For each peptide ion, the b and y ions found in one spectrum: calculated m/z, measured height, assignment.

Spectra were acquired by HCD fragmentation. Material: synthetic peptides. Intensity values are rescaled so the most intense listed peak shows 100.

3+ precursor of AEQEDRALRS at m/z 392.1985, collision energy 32
106.050,3 y1
201.087,14 b2
262.151,4 y2
301.690,26 y5++
359.204,28 y6++
375.235,5 y3
423.725,25 y7++
446.272,14 y4
487.754,100 y8++
552.276,48 y9++

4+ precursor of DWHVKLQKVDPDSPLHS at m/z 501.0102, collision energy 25
106.050,11 y1
227.126,26 y4++
243.109,21 y2
270.642,16 y5++
302.114,16 b2
356.193,5 y3
376.682,100 y7++
417.228,100 b10+++
439.172,16 b3
449.579,16 b11+++
453.246,53 y4
454.243,11 b7++
487.921,95 b12+++
488.600,32 y13+++
516.932,47 b13+++
521.623,11 y14+++
540.278,47 y5
549.283,11 b14+++
567.309,58 y15+++
567.825,16 b9++
625.338,74 b10++
655.305,11 y6
731.378,11 b12++
752.357,21 y7
774.894,11 b13++

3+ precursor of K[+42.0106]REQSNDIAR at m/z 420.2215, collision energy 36
175.119,80 y1
228.632,3 b3++
246.156,100 y2
292.661,13 b4++
327.214,29 b2
359.240,81 y3
456.257,44 b3
474.267,71 y4
584.315,22 b4
588.310,25 y5
671.347,13 b5
675.342,13 y6
900.417,5 b7

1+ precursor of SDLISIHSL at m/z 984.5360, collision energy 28
316.150,19 b3
356.193,100 y3
429.234,8 b4
469.277,20 y4
516.266,16 b5
556.309,32 y5
629.350,10 b6
669.393,7 y6
766.409,54 b7
782.477,17 y7
853.441,34 b8

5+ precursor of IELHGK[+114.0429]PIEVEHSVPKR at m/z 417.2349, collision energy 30
175.119,36 y1
200.637,9 y3++
241.814,3 y6+++
243.134,18 b2
247.142,6 b4++
275.653,2 b5++
293.687,2 y5++
303.214,7 y2
317.851,2 y8+++
362.217,52 y6++
396.722,2 b6++
400.267,100 y3
426.738,26 y7++
430.910,16 y11+++
445.248,5 b7++
476.272,39 y8++
493.277,6 b4
499.335,23 y4
501.790,3 b8++
540.793,78 y9++
550.298,9 b5
576.316,12 y14+++
586.367,74 y5
597.336,28 y10++
614.011,4 y15+++
645.862,56 y11++
680.367,4 b11++
723.426,25 y6
792.436,6 b6
852.469,16 y7
889.489,2 b7
951.537,6 y8
1080.580,6 y9
1290.716,1 y11